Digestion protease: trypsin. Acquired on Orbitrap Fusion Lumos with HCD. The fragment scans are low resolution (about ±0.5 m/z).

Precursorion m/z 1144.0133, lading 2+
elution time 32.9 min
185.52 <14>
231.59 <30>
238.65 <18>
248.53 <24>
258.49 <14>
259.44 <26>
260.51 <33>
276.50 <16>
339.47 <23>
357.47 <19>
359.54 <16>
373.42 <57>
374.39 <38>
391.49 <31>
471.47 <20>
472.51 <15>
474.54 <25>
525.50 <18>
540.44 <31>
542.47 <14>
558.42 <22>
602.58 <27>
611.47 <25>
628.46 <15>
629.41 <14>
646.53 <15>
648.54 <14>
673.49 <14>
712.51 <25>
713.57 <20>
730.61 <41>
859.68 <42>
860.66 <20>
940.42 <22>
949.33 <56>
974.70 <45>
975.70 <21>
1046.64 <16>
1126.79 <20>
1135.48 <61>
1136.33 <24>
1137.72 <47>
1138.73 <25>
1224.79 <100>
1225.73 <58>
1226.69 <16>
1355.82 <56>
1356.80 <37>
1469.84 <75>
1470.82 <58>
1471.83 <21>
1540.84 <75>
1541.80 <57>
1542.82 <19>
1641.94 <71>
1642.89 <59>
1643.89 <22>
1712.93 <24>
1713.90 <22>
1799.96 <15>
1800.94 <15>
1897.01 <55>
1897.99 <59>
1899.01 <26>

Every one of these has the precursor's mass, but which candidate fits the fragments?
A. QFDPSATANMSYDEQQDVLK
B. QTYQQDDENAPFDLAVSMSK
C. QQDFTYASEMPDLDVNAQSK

Answer: A

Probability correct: 99%
Ion assignments:
ion	m/z
b2-NH3	259.44
y2	260.51
b2	276.50
y3	359.54
b3-H2O	373.42
b3	391.49
b4-NH3	471.47
y4	474.54
b5-NH3	558.42
y5	602.58
b6-H2O	628.46
b6	646.53
y6-H2O	712.51
y6	730.61
y7	859.68
y7 isotope	860.66
y17^2	949.33
y8	974.70
y8 isotope	975.70
b10-NH3	1046.64
p-H2O^2	1135.48
y9	1137.72
y9 isotope	1138.73
y10	1224.79
y10 isotope	1225.73
y11	1355.82
y11 isotope	1356.80
y12	1469.84
y12 isotope	1470.82
y13	1540.84
y13 isotope	1541.80
y14	1641.94
y14 isotope	1642.89
y15	1712.93
y15 isotope	1713.90
y16	1799.96
y16 isotope	1800.94
y17	1897.01
y17 isotope	1897.99